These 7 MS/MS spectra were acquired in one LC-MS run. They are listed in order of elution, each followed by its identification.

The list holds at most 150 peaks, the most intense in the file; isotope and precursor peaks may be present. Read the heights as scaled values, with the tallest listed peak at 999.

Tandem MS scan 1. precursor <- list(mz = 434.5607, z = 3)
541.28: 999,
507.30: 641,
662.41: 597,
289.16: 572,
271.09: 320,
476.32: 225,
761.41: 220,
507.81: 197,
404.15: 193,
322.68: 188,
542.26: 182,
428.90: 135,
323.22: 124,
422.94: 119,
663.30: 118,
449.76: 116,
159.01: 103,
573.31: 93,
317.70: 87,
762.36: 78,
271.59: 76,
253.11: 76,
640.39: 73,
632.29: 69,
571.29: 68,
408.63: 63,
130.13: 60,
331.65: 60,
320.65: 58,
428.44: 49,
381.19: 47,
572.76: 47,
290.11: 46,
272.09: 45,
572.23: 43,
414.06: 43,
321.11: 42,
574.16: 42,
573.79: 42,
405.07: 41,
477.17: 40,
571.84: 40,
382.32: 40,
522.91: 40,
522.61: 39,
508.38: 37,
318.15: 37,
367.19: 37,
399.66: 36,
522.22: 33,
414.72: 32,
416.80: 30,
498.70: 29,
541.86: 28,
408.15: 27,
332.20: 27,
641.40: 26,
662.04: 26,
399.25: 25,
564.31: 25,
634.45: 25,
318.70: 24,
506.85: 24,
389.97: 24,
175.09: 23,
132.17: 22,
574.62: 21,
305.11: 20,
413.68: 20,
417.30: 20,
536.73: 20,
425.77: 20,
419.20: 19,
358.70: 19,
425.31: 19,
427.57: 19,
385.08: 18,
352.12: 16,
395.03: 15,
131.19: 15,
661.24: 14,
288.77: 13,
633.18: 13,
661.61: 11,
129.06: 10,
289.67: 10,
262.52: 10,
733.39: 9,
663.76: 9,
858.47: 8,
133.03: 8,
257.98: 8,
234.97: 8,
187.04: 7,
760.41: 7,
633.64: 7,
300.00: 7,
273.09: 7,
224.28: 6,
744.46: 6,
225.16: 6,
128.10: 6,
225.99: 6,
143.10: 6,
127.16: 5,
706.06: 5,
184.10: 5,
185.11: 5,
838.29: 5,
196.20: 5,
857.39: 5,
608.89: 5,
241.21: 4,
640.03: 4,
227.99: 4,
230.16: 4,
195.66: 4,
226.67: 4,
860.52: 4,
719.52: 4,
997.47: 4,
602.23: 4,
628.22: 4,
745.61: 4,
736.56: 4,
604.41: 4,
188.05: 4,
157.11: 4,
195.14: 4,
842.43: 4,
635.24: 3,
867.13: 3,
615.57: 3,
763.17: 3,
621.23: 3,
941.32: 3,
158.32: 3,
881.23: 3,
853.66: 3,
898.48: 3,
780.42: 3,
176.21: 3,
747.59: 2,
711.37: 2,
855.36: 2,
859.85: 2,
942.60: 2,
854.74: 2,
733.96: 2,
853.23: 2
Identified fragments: immonium W (159.01); y1 (175.09); y4++ or y2-H2O (271.09); y2 (289.16); y5++ (320.65); y3 (404.15); y3 iso1 (405.07); precursor-H2O+++ (428.90); b5++ (449.76); b2 (476.32); b2 iso1 (477.17); b6++ (507.30); y4 (541.28); b7++ (564.31); a3 (634.45); y5 (640.39); y5 iso1 (641.40); b3 (662.41); b3 iso1 (663.30); b4 (761.41); b4 iso1 (762.36)
Best hit: [TMTpro]-GNWVHDNR
Probability: 99%
Mass error: +0.4 ppm | Observed mass: 1300.660 Da

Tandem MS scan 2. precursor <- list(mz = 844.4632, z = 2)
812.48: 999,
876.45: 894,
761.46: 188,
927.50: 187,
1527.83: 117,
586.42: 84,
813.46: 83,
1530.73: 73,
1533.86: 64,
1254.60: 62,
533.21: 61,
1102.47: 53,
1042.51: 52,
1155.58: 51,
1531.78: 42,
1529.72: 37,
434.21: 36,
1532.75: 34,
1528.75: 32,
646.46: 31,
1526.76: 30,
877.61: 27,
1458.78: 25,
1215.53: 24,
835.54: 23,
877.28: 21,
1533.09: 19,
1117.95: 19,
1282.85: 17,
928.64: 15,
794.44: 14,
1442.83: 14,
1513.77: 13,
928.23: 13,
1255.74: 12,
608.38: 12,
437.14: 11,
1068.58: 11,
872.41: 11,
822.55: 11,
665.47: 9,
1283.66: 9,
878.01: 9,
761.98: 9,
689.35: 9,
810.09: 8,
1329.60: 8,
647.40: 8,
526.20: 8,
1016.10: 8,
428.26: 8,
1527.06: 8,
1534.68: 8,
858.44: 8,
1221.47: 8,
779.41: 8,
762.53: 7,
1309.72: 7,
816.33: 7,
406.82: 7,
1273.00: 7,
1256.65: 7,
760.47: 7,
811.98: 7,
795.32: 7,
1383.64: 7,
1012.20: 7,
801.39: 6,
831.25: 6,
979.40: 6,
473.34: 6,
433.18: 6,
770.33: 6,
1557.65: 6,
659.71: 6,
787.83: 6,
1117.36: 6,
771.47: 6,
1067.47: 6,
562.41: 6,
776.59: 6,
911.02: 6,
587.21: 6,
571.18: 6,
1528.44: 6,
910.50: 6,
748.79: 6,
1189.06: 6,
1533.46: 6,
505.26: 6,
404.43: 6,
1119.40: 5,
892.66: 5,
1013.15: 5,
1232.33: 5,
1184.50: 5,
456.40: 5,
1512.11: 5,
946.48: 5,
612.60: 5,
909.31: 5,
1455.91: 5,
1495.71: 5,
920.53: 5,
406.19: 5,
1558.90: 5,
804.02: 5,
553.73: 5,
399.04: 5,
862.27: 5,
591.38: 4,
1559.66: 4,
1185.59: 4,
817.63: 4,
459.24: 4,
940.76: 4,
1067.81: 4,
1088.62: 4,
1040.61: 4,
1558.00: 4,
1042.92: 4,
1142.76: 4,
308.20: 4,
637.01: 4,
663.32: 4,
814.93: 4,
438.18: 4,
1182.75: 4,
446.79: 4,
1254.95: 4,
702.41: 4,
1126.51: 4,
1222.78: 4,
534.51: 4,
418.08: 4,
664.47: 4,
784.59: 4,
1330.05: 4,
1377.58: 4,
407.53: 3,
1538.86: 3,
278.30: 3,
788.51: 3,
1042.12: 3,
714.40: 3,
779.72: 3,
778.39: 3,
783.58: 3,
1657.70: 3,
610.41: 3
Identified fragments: b1 (434.21); b2 (533.21); y6 (586.42); b3 (646.46); b3 iso1 (647.40); b4 (761.46); y8 (812.48); y8 iso1 (813.46); precursor-H2O++ (835.54); b5 (876.45); b5 iso1 (877.28); y9 (927.50); y10 (1042.51); b7 (1102.47); y11 (1155.58); b8 (1215.53)
Best hit: [TMTpro]-EVLDDPELGGLAR
Probability: 99%
Mass error: +0.3 ppm | Observed mass: 1686.912 Da

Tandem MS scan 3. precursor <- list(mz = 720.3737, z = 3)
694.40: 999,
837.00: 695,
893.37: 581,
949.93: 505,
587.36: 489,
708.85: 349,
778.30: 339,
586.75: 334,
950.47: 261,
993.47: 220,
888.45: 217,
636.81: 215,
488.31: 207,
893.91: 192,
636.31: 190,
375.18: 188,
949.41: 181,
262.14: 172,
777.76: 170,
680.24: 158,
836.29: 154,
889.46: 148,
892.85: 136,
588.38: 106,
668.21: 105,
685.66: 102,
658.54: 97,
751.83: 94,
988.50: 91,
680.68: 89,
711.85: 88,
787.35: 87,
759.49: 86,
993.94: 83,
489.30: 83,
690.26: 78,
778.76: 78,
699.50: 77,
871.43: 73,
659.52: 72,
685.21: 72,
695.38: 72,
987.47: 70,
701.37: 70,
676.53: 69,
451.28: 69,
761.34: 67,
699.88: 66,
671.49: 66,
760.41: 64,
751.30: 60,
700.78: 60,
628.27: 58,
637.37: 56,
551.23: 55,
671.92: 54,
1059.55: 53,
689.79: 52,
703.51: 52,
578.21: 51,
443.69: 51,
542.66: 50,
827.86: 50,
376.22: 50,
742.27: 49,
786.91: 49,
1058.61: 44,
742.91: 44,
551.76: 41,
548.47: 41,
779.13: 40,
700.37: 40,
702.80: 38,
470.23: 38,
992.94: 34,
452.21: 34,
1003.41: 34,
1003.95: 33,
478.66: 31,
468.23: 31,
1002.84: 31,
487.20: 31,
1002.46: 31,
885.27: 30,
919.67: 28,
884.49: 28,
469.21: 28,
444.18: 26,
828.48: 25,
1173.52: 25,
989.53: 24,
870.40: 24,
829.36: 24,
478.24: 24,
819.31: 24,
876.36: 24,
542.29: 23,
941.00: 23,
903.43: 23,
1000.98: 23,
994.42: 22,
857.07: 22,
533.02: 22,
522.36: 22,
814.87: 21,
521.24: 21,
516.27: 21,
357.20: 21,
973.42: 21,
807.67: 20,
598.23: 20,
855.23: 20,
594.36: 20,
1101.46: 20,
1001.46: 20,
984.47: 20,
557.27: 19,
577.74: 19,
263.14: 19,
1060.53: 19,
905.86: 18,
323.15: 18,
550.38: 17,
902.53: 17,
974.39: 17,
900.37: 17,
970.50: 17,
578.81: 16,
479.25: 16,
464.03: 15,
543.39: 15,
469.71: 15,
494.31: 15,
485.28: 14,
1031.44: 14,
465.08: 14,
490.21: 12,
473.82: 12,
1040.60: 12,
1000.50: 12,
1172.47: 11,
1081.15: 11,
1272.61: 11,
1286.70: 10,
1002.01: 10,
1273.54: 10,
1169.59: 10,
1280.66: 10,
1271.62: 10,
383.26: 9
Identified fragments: y2 (262.14); y3-H2O (357.20); y3 (375.18); y3 iso1 (376.22); b1 (468.23); y4 (488.31); y4 iso1 (489.30); b8++ (586.75); y5 (587.36); y5 iso1 (588.38); b2 (628.27); b9++ (636.31); y6 (658.54); b11++ (751.83); y7 (759.49); b12-H2O++ (778.30); b12++ (787.35); b13++ (836.29); y8 (888.45); y8 iso1 (889.46); b14++ (893.37); b15++ (949.93); b6 (973.42); y9 (987.47); b16++ (993.47); y10 (1058.61); b7 (1101.46); b9 (1271.62)
Best hit: [TMTpro]-YC[Carbamidomethyl]SNGSQAVETAVLLSR
Probability: 99%
Mass error: -0.9 ppm | Observed mass: 2158.099 Da

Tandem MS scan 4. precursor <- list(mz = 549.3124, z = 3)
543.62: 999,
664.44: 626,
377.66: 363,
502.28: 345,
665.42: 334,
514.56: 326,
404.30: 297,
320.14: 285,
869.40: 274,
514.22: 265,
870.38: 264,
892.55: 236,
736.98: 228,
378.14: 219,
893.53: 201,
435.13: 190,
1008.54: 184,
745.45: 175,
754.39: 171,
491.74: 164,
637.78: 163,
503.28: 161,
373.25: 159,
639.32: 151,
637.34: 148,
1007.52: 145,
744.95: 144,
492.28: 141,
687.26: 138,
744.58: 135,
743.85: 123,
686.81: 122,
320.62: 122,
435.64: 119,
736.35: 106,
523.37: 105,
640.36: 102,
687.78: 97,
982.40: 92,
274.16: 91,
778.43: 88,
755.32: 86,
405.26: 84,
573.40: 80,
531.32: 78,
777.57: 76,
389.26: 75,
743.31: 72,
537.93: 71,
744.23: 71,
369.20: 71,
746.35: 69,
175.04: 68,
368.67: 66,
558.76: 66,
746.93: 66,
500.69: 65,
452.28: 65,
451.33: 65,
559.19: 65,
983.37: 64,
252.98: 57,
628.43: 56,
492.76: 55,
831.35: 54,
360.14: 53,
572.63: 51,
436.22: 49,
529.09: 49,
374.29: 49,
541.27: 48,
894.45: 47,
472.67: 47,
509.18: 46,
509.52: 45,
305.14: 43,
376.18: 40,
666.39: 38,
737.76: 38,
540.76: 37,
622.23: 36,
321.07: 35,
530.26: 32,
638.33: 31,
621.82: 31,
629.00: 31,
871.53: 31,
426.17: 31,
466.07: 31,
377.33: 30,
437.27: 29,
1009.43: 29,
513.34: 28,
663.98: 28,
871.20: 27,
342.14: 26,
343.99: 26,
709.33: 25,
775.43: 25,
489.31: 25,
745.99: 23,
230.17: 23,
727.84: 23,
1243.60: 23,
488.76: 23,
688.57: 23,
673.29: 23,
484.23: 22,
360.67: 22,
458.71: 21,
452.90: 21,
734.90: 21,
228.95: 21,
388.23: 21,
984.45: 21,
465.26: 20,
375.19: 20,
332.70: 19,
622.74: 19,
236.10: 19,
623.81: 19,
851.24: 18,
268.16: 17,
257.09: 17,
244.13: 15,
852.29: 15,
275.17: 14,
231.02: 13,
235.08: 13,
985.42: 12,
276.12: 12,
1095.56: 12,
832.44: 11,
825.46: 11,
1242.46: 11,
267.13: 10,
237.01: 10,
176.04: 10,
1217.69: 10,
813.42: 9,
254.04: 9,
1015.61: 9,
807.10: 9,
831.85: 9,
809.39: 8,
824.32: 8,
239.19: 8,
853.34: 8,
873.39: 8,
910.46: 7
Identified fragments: y1 (175.04); y2 (274.16); y5++ (320.14); y3 (373.25); y3 iso1 (374.29); y6++ (377.66); b1 (404.30); b1 iso1 (405.26); y7++ (435.13); y8++ (491.74); y4 (502.28); a2 (523.37); precursor-H2O+++ (543.62); y10++ (621.82); b8++ (637.78); y5 (639.32); b3 (664.44); b3 iso1 (665.42); b9++ (687.26); b10++ or y6-H2O (736.35); y6 (754.39); y6 iso1 (755.32); b4 (777.57); y7 (869.40); b5 (892.55); y8 (982.40); y8 iso1 (983.37); b6 (1007.52); y9 (1095.56)
Best hit: [TMTpro]-VFLLDDHEVVR
Probability: 99%
Mass error: -0.4 ppm | Observed mass: 1644.915 Da

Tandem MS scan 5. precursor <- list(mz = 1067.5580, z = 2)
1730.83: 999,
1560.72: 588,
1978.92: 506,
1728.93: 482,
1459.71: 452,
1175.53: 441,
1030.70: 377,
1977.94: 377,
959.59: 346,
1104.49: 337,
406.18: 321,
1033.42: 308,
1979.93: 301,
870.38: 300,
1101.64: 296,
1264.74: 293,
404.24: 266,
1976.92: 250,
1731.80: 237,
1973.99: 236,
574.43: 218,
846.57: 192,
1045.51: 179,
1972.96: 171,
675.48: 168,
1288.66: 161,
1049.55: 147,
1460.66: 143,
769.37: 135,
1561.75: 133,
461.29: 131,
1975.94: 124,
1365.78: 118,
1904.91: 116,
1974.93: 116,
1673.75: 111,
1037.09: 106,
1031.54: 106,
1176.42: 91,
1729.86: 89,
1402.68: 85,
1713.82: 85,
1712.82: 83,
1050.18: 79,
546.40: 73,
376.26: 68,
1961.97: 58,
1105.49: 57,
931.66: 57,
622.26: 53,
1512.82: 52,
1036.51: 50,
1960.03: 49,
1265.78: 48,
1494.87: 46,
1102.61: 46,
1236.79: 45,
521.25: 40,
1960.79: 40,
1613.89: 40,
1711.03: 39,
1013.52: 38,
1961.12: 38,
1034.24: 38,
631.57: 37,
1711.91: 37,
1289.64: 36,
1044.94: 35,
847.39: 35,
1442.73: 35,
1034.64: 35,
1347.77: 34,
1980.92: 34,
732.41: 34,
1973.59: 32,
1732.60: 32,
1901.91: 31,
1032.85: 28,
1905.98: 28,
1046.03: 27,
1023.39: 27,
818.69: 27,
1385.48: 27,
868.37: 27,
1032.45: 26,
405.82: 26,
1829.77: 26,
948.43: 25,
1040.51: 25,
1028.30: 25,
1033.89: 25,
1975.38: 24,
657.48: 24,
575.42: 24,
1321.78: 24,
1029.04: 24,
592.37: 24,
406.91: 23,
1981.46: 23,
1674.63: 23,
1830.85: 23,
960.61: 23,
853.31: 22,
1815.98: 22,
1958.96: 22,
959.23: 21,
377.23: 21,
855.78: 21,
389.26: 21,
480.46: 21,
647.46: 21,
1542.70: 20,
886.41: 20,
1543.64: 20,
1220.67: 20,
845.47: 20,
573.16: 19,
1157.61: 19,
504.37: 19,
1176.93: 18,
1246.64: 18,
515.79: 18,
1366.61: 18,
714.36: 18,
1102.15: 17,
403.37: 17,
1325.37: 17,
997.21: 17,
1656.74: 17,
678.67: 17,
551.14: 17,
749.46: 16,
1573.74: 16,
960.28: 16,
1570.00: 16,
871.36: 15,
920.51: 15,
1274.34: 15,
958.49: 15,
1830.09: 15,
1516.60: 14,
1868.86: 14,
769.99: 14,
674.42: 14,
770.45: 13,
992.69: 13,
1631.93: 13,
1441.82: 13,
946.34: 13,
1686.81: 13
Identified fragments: a1 (376.26); y4-NH3 (389.26); b1 (404.24); y4 (406.18); b2 (461.29); y5 (521.25); a3 (546.40); b3 (574.43); b3 iso1 (575.42); y6 (622.26); a4 (647.46); b4-H2O (657.48); b4 (675.48); b5 (732.41); y7 (769.37); b6 (846.57); b6 iso1 (847.39); y8-NH3 (853.31); y8 (870.38); y8 iso1 (871.36); a7 (931.66); b7 (959.59); b8-NH3 (1013.52); b8 (1030.70); b8 iso1 (1031.54); y9 (1033.42); b9 (1101.64); y10 (1104.49); y10 iso1 (1105.49); y11 (1175.53); y11 iso1 (1176.42); b10 (1264.74); b10 iso1 (1265.78); y12 (1288.66); y12 iso1 (1289.64); b11-H2O (1347.77); b11 (1365.78); b11 iso1 (1366.61); y13 (1402.68); y14-NH3 (1442.73); y14 (1459.71); y14 iso1 (1460.66); b12-H2O (1494.87); b12 (1512.82); y15-H2O (1542.70); y15 (1560.72); y15 iso1 (1561.75); b13 (1613.89); y16 (1673.75); y16 iso1 (1674.63); b14-H2O (1711.03); y17-H2O (1712.82); b14 (1728.93); b14 iso1 (1729.86); y17 (1730.83); y17 iso1 (1731.80); b15 (1815.98); b17 (1960.03)
Best hit: [TMTpro]-VGLTGNLAAYTFTDSSGR
Probability: 99%
Mass error: -0.6 ppm | Observed mass: 2133.101 Da

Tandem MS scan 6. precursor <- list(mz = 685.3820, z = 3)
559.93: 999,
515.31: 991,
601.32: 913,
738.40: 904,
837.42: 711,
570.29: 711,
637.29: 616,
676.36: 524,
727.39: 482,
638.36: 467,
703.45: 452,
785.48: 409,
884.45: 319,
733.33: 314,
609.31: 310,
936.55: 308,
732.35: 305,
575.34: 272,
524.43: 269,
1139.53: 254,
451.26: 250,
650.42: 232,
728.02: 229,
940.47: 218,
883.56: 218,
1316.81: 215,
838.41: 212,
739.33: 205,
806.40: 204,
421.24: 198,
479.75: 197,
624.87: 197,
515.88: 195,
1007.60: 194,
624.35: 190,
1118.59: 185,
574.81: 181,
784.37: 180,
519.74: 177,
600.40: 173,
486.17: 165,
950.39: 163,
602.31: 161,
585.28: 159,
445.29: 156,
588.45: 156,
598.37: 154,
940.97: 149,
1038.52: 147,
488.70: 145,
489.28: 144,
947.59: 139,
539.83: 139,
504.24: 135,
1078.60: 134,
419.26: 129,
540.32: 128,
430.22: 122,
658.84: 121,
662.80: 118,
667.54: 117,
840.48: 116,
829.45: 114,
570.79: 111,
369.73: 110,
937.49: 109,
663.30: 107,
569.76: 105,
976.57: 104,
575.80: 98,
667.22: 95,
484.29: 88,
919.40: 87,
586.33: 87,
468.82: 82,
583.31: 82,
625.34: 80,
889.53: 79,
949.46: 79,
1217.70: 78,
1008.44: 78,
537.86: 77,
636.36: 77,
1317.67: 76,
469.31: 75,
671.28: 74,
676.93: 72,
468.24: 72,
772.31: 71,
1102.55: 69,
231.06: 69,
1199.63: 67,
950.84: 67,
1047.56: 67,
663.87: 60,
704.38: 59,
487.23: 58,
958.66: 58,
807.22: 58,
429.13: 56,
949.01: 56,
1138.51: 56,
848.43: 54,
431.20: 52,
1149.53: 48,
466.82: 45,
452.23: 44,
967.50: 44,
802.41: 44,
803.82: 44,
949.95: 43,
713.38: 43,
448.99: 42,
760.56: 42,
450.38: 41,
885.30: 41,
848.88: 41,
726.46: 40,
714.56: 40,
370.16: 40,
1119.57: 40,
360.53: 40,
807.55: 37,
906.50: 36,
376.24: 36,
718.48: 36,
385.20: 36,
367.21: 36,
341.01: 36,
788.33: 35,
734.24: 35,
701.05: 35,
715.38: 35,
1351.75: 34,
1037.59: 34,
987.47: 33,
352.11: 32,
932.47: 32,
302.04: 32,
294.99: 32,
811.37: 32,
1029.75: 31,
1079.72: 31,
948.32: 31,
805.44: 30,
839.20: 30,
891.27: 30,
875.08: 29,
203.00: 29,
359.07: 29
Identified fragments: y6++ (369.73); b1 (376.24); y7++ (419.26); y8++ (468.82); b2 (489.28); y4 or y9++ (504.24); y10++ (539.83); b8++ (559.93); y11++ or y5-H2O (583.31); b3 (588.45); b9-H2O++ (600.40); y5 (601.32); y5 iso1 (602.31); b9++ (609.31); b10++ (658.84); y12-H2O++ (667.54); y12++ (676.36); b4 (703.45); b4 iso1 (704.38); b11++ (727.39); y6 (738.40); y6 iso1 (739.33); y7 (837.42); y7 iso1 (838.41); b5 (889.53); y8 (936.55); y8 iso1 (937.49); b15++ (940.47); b6 (976.57); y9 (1007.60); y9 iso1 (1008.44); b7 (1047.56); y10 (1078.60); y10 iso1 (1079.72); b8 (1118.59); b8 iso1 (1119.57); b9 (1217.70); b10 (1316.81); b10 iso1 (1317.67); y12 (1351.75)
Best hit: [TMTpro]-ALVDWSAAVVHPSLER
Probability: 99%
Mass error: -1.9 ppm | Observed mass: 2053.124 Da

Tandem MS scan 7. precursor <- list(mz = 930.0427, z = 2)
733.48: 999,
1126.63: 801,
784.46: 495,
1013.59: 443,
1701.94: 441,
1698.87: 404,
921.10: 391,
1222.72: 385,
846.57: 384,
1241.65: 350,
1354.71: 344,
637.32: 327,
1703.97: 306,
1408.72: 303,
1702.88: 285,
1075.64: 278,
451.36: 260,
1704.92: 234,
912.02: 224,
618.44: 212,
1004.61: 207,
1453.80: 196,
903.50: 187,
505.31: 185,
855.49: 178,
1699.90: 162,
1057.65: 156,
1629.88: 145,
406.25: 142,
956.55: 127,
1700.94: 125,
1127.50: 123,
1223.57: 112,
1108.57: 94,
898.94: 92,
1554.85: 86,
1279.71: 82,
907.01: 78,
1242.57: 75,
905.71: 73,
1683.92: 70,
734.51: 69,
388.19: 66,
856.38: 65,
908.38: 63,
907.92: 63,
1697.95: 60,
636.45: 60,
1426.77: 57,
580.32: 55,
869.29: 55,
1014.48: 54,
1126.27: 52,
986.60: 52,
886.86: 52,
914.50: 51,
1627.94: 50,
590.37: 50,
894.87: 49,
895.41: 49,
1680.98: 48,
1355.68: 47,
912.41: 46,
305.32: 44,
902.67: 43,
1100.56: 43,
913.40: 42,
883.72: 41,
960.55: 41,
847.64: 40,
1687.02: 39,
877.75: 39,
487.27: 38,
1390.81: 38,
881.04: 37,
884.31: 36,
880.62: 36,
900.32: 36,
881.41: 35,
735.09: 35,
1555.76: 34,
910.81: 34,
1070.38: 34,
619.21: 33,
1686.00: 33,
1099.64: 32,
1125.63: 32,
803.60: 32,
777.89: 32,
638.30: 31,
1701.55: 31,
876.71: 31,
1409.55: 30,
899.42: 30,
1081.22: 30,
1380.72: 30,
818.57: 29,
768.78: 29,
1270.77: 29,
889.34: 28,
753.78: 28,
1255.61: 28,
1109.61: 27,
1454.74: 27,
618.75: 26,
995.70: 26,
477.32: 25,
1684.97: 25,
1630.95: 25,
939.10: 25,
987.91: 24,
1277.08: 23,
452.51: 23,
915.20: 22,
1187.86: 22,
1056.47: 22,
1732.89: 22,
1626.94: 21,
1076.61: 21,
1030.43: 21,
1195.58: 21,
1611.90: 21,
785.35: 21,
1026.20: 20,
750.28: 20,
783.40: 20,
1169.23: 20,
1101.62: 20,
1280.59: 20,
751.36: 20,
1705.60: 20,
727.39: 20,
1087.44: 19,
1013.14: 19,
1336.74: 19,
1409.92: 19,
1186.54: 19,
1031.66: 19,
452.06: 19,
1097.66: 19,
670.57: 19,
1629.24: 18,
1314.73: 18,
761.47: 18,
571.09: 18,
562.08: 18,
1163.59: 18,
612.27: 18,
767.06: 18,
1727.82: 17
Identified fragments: b1 (406.25); y1 (451.36); a2 (477.32); b2-H2O (487.27); b2 (505.31); y2 (580.32); a3 (590.37); b3 (618.44); y3 (637.32); y3 iso1 (638.30); b4 (733.48); b4 iso1 (734.51); y4 (784.46); y4 iso1 (785.35); a5 (818.57); b5 (846.57); b5 iso1 (847.64); y5 (855.49); y5 iso1 (856.38); b6 (903.50); precursor-H2O++ (921.10); y6 (956.55); b7-H2O (986.60); b7 (1004.61); y7 (1013.59); y7 iso1 (1014.48); b8-H2O (1057.65); b8 (1075.64); b8 iso1 (1076.61); y8-H2O (1108.57); y8 (1126.63); y8 iso1 (1127.50); b9 (1222.72); b9 iso1 (1223.57); y9 (1241.65); y9 iso1 (1242.57); b10 (1279.71); b10 iso1 (1280.59); y10-H2O (1336.74); y10 (1354.71); y10 iso1 (1355.68); a11 (1380.72); b11-H2O (1390.81); b11 (1408.72); b11 iso1 (1409.55); y11 (1453.80); y11 iso1 (1454.74)
Best hit: [TMTpro]-TVLDLGTAFGEK[TMTpro]
Probability: 99%
Mass error: +0.6 ppm | Observed mass: 1858.071 Da

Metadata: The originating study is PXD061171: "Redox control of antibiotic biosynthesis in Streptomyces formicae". The sample material stems from Streptomyces formicae. Digestion of the proteins employed trypsin. Precursors were fragmented using CID; instrument: Orbitrap Eclipse. Fragment masses are of low resolution, good to about 0.5 m/z.